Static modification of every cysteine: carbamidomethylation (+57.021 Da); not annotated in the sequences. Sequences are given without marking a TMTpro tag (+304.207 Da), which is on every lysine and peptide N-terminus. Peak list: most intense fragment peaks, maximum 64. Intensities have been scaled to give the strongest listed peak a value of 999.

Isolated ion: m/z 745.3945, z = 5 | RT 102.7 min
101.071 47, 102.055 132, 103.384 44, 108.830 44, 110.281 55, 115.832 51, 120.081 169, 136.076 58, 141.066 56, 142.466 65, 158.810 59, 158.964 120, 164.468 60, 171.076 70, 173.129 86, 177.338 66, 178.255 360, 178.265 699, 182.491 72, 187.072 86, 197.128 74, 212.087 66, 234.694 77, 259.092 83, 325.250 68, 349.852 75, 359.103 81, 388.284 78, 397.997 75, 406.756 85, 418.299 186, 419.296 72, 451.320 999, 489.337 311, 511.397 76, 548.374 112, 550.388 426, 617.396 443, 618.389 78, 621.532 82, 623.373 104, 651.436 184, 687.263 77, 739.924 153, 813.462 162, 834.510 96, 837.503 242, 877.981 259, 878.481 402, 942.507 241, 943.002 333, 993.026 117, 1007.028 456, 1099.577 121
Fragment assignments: immonium Q (101.071), immonium E (102.055), immonium F (120.081), int AD (187.072), int PV (197.128), int EE (259.092), b1 (418.299), y1 (451.320), b2 (489.337), y2 (550.388), b3 (617.396), y3 (651.436), b10^2+ (739.924), b11^2+ (813.462), y5 (837.503), b12^2+ (877.981), b12^2+ isotope (878.481), b13^2+ (942.507), b13^2+ isotope (943.002), b14^2+ (1007.028)
Peptide: LAQPVWRPPEFEEELADCTAELGETVK
Probability: 90%
Mods: only the fixed ones
Share of listed intensity explained: 61%
Bond coverage: 12 of 26

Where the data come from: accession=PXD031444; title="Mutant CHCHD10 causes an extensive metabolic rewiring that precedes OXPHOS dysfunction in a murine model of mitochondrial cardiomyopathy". Sample species: Mus musculus. Experimental condition: material: heart. Proteins were digested with trypsin. Spectra were acquired by HCD fragmentation; the instrument was Orbitrap Fusion Lumos.